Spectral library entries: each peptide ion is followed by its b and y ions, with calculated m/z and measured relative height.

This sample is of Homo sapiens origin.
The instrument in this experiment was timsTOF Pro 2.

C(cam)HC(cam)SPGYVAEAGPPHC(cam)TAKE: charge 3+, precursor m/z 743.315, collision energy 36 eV
	276.155 <62> (y2)
	470.221 <78> (y8²⁺)
	498.732 <54> (y9²⁺)
	516.705 <68> (b9²⁺)
	534.251 <71> (y10²⁺)
	634.290 <33> (y12²⁺)
	642.212 <49> (b5)
	683.825 <25> (y13²⁺)
	745.330 <100> (y6)
	842.393 <48> (y16²⁺)
	862.297 <36> (b7)
	965.925 <42> (y18²⁺)
	1067.494 <14> (y10)
	1196.536 <62> (y11)
	1386.557 <17> (b13)

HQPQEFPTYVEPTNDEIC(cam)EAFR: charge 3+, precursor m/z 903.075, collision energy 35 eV
	266.125 <18> (b2)
	322.187 <40> (y2)
	384.177 <17> (b6²⁺)
	393.224 <8> (y3)
	432.704 <52> (b7²⁺)
	483.227 <55> (b8²⁺)
	522.267 <62> (y4)
	564.759 <27> (b9²⁺)
	577.251 <54> (y9²⁺)
	614.293 <73> (b10²⁺)
	620.279 <36> (b5)
	676.301 <46> (y11²⁺)
	678.815 <26> (b11²⁺)
	682.298 <25> (y5)
	740.822 <50> (y12²⁺)
	767.347 <20> (b6)
	790.357 <8> (y13²⁺)
	795.382 <32> (y6)
	834.886 <7> (b14²⁺)
	892.400 <32> (b15²⁺)
	924.424 <8> (y7)
	965.448 <27> (b8)
	970.938 <16> (y16²⁺)
	1039.451 <8> (y8)
	1128.511 <45> (b9)
	1153.494 <7> (y9)
	1221.550 <10> (y20²⁺)
	1227.579 <29> (b10)
	1254.542 <14> (y10)
	1351.595 <100> (y11)
	1356.622 <27> (b11)
	1480.637 <37> (y12)
	1579.706 <38> (y13)

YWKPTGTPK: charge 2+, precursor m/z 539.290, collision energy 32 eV
	244.166 <3> (y2)
	345.213 <7> (y3)
	350.150 <24> (b2)
	402.235 <14> (y4)
	503.282 <8> (y5)
	600.335 <100> (y6)
	728.430 <34> (y7)
	914.509 <15> (y8)

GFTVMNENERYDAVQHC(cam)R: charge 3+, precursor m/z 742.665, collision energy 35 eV
	306.145 <29> (b3)
	335.150 <55> (y2)
	385.690 <36> (y6²⁺)
	405.213 <82> (b4)
	600.267 <62> (y4)
	602.786 <100> (y9²⁺)
	699.336 <52> (y5)
	724.328 <48> (y11²⁺)
	770.373 <35> (y6)
	845.871 <92> (y13²⁺)
	911.391 <57> (y14²⁺)
	960.926 <60> (y15²⁺)
	1011.449 <28> (y16²⁺)
	1048.463 <14> (y8)

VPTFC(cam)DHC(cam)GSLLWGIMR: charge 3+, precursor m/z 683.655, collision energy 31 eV
	445.245 <57> (b4)
	476.265 <77> (y4)
	581.226 <42> (b10²⁺)
	662.344 <43> (y5)
	665.331 <100> (y11²⁺)
	802.860 <19> (y13²⁺)
	926.918 <77> (y15²⁺)
	975.445 <79> (y16²⁺)
	1032.566 <62> (y9)
	1161.445 <23> (b10)
	1329.656 <45> (y11)

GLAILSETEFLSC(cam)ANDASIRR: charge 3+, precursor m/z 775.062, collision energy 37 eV
	171.113 <100> (b2)
	242.150 <41> (b3)
	355.234 <34> (b4)
	359.204 <37> (y6²⁺)
	451.744 <34> (y8²⁺)
	468.318 <31> (b5)
	531.336 <32> (y4)
	531.759 <21> (y9²⁺)
	555.350 <9> (b6)
	575.275 <58> (y10²⁺)
	602.373 <65> (y5)
	631.817 <47> (y11²⁺)
	717.400 <37> (y6)
	769.873 <78> (y13²⁺)
	820.396 <39> (y14²⁺)
	884.918 <9> (y15²⁺)
	928.434 <55> (y16²⁺)
	984.976 <42> (y17²⁺)
	1041.518 <9> (y18²⁺)
	1062.511 <59> (y9)
	1077.036 <24> (y19²⁺)
	1149.543 <23> (y10)

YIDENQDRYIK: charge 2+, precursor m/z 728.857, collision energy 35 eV
	260.197 <74> (y2)
	277.155 <58> (b2)
	392.182 <36> (b3)
	423.260 <47> (y3)
	579.361 <100> (y4)
	635.267 <66> (b5)
	694.388 <14> (y5)
	822.447 <29> (y6)
	878.353 <66> (b7)
	936.490 <70> (y7)
	1034.454 <84> (b8)
	1065.532 <48> (y8)
	1180.559 <34> (y9)
	1197.517 <60> (b9)
	1293.643 <33> (y10)
	1310.601 <84> (b10)

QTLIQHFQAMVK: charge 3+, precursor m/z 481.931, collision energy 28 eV
	343.198 <45> (b3)
	361.203 <64> (b6²⁺)
	377.222 <24> (y3)
	430.726 <97> (y7²⁺)
	434.737 <32> (b7²⁺)
	448.259 <59> (y4)
	551.297 <66> (y9²⁺)
	576.317 <33> (y5)
	607.839 <51> (y10²⁺)
	723.386 <100> (y6)
	860.445 <25> (y7)
	868.468 <57> (b7)
	988.503 <54> (y8)

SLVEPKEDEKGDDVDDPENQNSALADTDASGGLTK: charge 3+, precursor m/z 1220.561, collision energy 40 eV
	828.884 <41> (b15²⁺)
	849.431 <100> (y9)
	898.452 <37> (b8)
	944.948 <54> (y19²⁺)
	1219.616 <50> (y13)
	1256.552 <19> (b23²⁺)
	1306.649 <91> (y14)
	1348.612 <24> (b25²⁺)
	1381.615 <50> (y27²⁺)
	1656.760 <44> (b15)